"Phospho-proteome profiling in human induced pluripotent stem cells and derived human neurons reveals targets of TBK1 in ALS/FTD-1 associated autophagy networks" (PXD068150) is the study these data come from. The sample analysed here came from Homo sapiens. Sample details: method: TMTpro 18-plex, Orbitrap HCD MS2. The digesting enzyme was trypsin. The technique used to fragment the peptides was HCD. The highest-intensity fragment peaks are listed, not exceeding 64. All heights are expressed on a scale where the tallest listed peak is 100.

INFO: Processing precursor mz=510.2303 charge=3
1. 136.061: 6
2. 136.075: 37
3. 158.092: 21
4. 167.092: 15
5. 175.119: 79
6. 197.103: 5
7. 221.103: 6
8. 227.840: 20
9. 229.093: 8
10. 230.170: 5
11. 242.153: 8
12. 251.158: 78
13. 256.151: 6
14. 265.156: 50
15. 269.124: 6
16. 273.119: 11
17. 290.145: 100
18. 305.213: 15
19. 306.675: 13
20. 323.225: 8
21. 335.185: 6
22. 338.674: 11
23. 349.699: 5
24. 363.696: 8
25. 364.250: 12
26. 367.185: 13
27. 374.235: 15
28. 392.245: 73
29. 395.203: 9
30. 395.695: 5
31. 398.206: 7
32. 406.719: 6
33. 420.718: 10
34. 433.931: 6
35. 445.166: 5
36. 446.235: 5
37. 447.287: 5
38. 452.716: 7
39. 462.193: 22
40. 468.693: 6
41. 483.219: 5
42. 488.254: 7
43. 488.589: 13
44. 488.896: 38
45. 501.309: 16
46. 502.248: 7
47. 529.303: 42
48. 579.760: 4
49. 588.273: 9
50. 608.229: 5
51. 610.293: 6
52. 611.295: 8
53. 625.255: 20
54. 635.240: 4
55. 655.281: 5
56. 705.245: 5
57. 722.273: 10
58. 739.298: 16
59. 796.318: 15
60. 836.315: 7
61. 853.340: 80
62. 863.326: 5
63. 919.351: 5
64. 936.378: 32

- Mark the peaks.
  136.075 [immonium Y] | 158.092 [y1-NH3] | 175.119 [y1] | 229.093 [internal-GGN] | 256.151 [b2-H2O^2] | 265.156 [b2^2] | 273.119 [y2-NH3] | 290.145 [y2] | 305.213 [tag ion] | 338.674 [b3^2] | 364.250 [a1] | 367.185 [b4^2] | 392.245 [b1] | 395.695 [b5^2] | 445.166 [y4-NH3] | 452.716 [b6^2] | 462.193 [y4] | 488.896 [precursor-CH4SO^3] | 501.309 [a2] | 529.303 [b2] | 608.229 [y5-NH3] | 625.255 [y5] | 722.273 [y6-NH3] | 739.298 [y6] | 796.318 [y7] | 836.315 [y8-NH3] | 853.340 [y8] | 936.378 [y9-CH4SO]

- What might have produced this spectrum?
  (tmtpro)-SHM(ox)GGNYGDDR
Reliability: very high, 99%

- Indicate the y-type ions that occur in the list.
  y1, y2, y4, y5, y6, y7 and y8.